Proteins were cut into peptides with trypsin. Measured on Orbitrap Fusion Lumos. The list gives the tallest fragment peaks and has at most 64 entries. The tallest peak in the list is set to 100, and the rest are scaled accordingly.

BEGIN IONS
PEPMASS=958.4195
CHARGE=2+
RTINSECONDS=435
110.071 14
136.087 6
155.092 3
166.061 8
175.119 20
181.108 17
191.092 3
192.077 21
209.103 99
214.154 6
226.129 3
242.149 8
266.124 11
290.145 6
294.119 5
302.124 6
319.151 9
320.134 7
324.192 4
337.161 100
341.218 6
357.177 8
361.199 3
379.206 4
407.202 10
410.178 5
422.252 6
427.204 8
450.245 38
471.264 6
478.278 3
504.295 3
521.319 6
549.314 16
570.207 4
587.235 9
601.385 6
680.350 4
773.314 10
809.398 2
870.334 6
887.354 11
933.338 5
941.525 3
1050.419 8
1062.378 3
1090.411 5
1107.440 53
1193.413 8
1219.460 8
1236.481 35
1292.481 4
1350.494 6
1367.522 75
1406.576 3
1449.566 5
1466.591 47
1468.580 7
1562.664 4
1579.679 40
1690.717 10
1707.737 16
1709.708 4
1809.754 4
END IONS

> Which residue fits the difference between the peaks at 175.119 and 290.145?
It works out to 115.026, which fits aspartate (D) (residue mass 115.027).

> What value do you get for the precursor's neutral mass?
1914.824 Da [(m/z − 1.00728) × 2].

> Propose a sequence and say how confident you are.
#1 AHQLVMEGYNWC[Carbamidomethyl]HDR 99%

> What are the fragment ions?
110.07 imm H | 175.12 y1 | 181.11 a2 | 191.09 b2-H2O | 209.10 b2 | 214.15 int QL-CO | 242.15 int QL | 266.12 int HQ | 290.15 y2 | 319.15 b3-H2O | 320.13 b3-NH3 | 337.16 b3 | 341.22 int QLV | 379.21 int HQL | 410.18 y3-NH3 | 422.25 a4 | 427.20 y3 | 450.25 b4 | 478.28 int HQLV | 521.32 a5 | 549.31 b5 | 570.21 y4-NH3 | 587.24 y4 | 680.35 b6 | 773.31 y5 | 809.40 b7 | 870.33 y6-NH3 | 887.35 y6 | 1050.42 y7 | 1090.41 y8-NH3 | 1107.44 y8 | 1219.46 y9-NH3 | 1236.48 y9 | 1350.49 y10-NH3 | 1367.52 y10 | 1449.57 y11-NH3 | 1466.59 y11 | 1579.68 y12 | 1690.72 y13-NH3 | 1707.74 y13

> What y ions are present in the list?
y1, y2, y3, y4, y5, y6, y7, y8, y9, y10, y11, y12 and y13.

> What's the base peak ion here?
The signal at m/z 337.161 is annotated b3: the first 3 residues (AHQ), charge 1+.